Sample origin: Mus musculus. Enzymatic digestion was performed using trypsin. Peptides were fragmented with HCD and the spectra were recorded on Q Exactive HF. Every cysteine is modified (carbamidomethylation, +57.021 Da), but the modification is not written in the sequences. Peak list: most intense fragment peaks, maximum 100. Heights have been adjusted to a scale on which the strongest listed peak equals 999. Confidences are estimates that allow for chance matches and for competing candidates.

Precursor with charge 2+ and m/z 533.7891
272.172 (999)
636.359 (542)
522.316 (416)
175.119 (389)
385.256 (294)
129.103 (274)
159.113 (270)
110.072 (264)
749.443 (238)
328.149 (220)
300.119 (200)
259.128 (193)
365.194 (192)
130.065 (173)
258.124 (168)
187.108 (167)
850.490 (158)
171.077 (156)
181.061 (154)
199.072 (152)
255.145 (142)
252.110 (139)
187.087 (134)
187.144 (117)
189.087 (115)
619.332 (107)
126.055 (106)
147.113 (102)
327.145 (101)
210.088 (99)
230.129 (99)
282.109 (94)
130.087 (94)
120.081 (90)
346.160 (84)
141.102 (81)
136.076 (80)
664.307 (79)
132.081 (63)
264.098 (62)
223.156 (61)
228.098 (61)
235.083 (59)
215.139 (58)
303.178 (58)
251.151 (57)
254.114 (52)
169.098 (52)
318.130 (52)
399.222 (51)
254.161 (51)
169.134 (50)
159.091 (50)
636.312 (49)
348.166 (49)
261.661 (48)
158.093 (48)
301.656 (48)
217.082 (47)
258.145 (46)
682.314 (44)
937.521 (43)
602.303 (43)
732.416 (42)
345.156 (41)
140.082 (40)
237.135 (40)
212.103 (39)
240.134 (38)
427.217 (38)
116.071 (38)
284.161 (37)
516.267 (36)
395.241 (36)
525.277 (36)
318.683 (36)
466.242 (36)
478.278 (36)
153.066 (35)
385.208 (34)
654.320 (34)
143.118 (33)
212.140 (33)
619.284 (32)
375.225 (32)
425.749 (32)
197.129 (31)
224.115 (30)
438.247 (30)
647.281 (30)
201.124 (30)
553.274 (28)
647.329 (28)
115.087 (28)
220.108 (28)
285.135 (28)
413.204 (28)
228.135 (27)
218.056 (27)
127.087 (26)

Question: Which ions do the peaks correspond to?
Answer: 175.119 y1 +R | 272.172 y2 +P | 385.256 y3 +I | 522.316 y4 +H | 261.661 y4++ | 636.359 y5 +N | 318.683 y5++ | 749.443 y6 +L | 375.225 y6++ | 850.490 y7 +T | 425.749 y7++ | 937.521 y8 +S | 217.082 b2 +ES | 318.130 b3 +T | 682.314 b6 +LNH | 158.093 y1-NH3 | 254.161 y2-H2O | 255.145 y2-NH3 | 619.332 y5-NH3 | 732.416 y6-NH3 | 199.072 b2-H2O | 300.119 b3-H2O | 413.204 b4-H2O | 664.307 b6-H2O | 189.087 a2 | 654.320 a6 | 525.277 precursor-NH3++ | 187.144 TL-CO internal | 197.129 TL-H2O internal | 215.139 TL internal | 223.156 HI-CO internal | 224.115 NH-CO internal | 228.135 LN internal | 251.151 HI internal | 252.110 NH internal | 365.194 LNH internal | 466.242 TLNH internal | 478.278 LNHI internal | 110.072 imm(H)

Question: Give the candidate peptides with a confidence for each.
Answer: ESTLNHIPR
Posterior probability: 0.99

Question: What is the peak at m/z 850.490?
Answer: Assignment for m/z 850.490: y7, i.e. the last 7 residues (TLNHIPR), charge 1+.